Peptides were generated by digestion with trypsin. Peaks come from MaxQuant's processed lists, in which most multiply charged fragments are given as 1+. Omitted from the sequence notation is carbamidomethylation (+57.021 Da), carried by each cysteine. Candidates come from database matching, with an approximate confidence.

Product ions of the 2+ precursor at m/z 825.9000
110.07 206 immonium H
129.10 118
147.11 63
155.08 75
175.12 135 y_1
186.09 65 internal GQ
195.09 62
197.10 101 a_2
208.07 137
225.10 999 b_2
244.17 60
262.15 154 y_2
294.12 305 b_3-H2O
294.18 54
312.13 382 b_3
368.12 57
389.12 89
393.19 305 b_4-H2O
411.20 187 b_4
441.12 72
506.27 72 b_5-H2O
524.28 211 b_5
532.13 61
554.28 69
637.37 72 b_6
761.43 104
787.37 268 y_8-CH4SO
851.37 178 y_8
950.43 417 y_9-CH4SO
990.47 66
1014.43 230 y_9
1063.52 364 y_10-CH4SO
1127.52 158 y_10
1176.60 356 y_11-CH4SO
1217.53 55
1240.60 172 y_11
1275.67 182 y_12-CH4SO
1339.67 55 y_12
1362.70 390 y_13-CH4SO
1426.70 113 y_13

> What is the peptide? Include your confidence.
SHSVLLYGQAM(+15.99)GESR
Match confidence: firm

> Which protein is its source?
Nuclear pore membrane glycoprotein 210 (LOC118272255, A0A9R0ETW6, Spodoptera frugiperda), residues 199 to 213.

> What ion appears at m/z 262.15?
The ion y_2 accounts for m/z 262.15: the last 2 residues (SR), charge 1+.